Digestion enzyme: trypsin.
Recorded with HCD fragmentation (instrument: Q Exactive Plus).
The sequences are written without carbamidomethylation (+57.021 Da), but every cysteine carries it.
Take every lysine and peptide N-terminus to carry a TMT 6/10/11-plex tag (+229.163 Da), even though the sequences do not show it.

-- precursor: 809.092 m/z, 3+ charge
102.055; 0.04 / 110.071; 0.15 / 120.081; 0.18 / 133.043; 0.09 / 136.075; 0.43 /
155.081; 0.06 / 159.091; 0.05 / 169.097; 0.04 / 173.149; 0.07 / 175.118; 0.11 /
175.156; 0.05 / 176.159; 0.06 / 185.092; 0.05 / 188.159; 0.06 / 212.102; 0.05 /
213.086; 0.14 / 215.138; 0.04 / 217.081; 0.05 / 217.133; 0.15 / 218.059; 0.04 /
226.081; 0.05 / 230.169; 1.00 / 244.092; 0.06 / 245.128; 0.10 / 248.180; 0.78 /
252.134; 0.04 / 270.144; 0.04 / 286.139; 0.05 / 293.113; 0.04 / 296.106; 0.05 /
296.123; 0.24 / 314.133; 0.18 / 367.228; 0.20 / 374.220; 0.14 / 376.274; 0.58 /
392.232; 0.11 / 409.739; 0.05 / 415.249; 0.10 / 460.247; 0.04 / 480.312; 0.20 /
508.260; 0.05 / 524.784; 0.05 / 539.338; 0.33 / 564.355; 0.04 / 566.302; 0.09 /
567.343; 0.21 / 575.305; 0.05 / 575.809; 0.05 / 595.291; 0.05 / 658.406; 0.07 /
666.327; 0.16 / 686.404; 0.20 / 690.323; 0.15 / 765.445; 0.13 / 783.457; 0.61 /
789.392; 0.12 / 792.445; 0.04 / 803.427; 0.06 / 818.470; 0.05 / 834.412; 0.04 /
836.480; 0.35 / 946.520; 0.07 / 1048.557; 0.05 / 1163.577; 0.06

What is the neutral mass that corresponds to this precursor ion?
2424.254 Da, i.e. (m/z − 1.00728) × 3.

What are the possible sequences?
HISPTAPDTLGCYPFYK
Estimated confidence: 0.99
Not ruled out: none in contention

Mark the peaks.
[(376.27, "y1"), (539.34, "y2"), (686.40, "y3"), (783.46, "y4"), (392.23, "y4^2"), (946.52, "y5"), (1163.58, "y7"), (367.23, "b1"), (480.31, "b2"), (567.34, "b3"), (765.45, "b5"), (836.48, "b6"), (1048.56, "b8"), (524.78, "b8^2"), (575.31, "b9^2"), (374.22, "b5-18^2"), (818.47, "b6-18"), (409.74, "b6-18^2"), (566.30, "b9-18^2"), (169.10, "int. AP"), (185.09, "int. SP"), (213.09, "int. PD"), (215.14, "int. TL"), (217.08, "int. DT"), (217.13, "int. PF-28"), (218.06, "int. GC"), (245.13, "int. PF"), (252.13, "int. PTA-18"), (270.14, "int. PTA"), (286.14, "int. SPT"), (296.12, "int. PDT-18"), (314.13, "int. PDT"), (110.07, "Imm-H"), (120.08, "Imm-F"), (133.04, "Imm-C(cam)"), (136.08, "Imm-Y"), (230.17, "whole tag"), (575.81, "b9^2 13C")]